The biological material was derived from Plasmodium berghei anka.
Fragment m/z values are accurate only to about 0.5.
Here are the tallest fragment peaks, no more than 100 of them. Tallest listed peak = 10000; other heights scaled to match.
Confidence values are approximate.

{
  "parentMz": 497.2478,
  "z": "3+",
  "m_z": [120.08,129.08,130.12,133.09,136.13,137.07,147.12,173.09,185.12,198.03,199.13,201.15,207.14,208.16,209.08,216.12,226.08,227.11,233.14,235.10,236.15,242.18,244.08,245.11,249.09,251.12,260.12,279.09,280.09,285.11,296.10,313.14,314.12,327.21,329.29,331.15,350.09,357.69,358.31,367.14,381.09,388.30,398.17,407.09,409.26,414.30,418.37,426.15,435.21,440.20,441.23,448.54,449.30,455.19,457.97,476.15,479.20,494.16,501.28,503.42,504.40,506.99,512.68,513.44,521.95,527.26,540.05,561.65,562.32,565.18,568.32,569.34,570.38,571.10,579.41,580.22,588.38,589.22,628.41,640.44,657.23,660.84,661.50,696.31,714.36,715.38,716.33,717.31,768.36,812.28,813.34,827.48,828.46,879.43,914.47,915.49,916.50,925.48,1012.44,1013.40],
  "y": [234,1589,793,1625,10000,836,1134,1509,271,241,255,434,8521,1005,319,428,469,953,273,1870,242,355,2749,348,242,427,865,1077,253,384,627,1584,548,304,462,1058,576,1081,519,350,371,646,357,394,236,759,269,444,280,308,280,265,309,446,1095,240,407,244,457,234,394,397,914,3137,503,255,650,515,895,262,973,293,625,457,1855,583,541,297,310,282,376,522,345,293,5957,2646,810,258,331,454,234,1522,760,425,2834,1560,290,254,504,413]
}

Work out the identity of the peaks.
147.12: y1, 260.12: y2, 388.30: y3, 588.38: y5, 925.48: y8, 235.10: b2, 350.09: b3, 565.18: b5, 129.08: y1-H2O, 714.36: y7-H3PO4, 357.69: y7-H3PO4(2+), 827.48: y8-H3PO4, 914.47: y9-H3PO4, 457.97: y9-H3PO4(2+), 579.41: y11-H3PO4(2+), 207.14: a2, 136.13: immonium Y, 715.38: y7-H3PO4 13C, 828.46: y8-H3PO4 13C, 915.49: y9-H3PO4 13C

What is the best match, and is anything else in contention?
1) AYDQSIGS(ph)SLKIK | 0.85
2) AYDQSIGSS(ph)LKIK | 0.10
Localization is not certain.

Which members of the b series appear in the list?
b2, b3 and b5.

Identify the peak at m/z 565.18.
m/z 565.18 corresponds to b5, i.e. the first 5 residues (AYDQS), charge 1+.